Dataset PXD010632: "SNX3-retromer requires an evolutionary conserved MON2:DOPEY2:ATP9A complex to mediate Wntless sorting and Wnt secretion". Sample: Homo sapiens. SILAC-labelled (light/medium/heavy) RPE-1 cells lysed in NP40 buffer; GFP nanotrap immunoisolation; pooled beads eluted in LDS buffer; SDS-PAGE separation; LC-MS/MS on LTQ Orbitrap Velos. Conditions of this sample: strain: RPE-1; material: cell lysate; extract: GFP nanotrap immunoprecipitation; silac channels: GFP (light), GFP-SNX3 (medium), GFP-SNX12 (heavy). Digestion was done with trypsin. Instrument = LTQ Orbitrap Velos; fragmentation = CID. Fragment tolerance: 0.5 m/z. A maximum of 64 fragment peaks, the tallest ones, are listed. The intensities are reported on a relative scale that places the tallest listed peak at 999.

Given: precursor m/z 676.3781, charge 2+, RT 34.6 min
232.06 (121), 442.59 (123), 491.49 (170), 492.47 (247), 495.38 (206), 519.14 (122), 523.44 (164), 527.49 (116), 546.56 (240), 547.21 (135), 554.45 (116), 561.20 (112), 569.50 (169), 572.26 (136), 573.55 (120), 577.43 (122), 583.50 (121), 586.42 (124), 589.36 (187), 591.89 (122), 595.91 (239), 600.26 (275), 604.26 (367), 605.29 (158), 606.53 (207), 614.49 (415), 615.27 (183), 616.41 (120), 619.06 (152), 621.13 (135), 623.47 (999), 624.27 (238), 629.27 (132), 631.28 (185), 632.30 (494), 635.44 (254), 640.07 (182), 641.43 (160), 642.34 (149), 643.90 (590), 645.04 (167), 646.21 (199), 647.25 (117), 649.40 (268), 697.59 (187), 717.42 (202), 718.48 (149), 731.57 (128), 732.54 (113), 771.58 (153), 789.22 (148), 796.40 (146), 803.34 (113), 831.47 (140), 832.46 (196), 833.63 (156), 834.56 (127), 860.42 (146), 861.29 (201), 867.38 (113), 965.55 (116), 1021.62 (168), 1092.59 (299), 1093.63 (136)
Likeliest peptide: C[Carbamidomethyl]VAGK[Label:2H(4)]DLPEGAVK[Label:2H(4)]
Certainty: possible
Observed mass: 1350.742 Da
Annotation: 604.26 = y6, 717.42 = y7, 832.46 = y8, 1021.62 = y10, 1092.59 = y11, 635.44 = b6, 232.06 = a2, 605.29 = y6 13C, 1093.63 = y11 13C